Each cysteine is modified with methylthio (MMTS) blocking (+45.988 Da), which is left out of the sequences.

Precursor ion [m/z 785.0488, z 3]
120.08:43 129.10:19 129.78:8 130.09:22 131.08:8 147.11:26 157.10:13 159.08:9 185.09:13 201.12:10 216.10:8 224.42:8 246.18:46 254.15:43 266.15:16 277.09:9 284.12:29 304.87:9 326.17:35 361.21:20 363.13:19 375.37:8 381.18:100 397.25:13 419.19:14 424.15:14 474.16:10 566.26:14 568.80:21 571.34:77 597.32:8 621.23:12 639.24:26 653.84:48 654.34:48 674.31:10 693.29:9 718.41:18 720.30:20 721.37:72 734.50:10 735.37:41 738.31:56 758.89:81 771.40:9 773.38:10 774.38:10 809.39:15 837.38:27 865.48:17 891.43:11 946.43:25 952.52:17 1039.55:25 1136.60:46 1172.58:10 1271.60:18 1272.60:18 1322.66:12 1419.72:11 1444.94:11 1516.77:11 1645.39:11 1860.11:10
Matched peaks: 120.08 (immonium F) | 129.10 (y1-18) | 130.09 (y1-17) | 147.11 (y1) | 157.10 (int(PS-28)) | 185.09 (int(PS)) | 216.10 (b3) | 246.18 (y2) | 266.15 (int(PPA)) | 277.09 (int(M[Oxidation]E)) | 284.12 (int(PAD)) | 326.17 (int(PID)) | 361.21 (y3) | 363.13 (b4) | 381.18 (int(PPAD)) | 419.19 (int(PSSF)) | 424.15 (int(M[Oxidation]EF)) | 474.16 (b5-18) | 566.26 (int(PSSFF)) | 568.80 (y10^2) | 571.34 (y5) | 621.23 (b6-18) | 639.24 (b6) | 674.31 (b7-64) | 718.41 (y6) | 720.30 (b7-18) | 738.31 (b7) | 758.89 (y14^2) | 809.39 (a8) | 837.38 (b8) | 865.48 (y7) | 952.52 (y8) | 1039.55 (y9) | 1136.60 (y10) | 1322.66 (y12) | 1419.72 (y13) | 1516.77 (y14)
Candidate: SGAM[Oxidation]EFVVPPADPSSFFPIDVK
How sure: 0.99
Not ruled out: nothing close
Formula: C109H161N23O33S
Monoisotopic mass: 2352.1348 Da
Precursor mass error: -4.3 ppm
Matched intensity: 66%
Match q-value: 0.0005
Precursor neutral mass: 2352.125 Da
Order not shown by the fragments: S1-A3, E5-F6, A11-D12, P18-I19

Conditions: Sample source (organism): Marchantia polymorpha. The proteins had been digested by trypsin. Peptides were fragmented with HCD and the spectra were recorded on Orbitrap Exploris 480.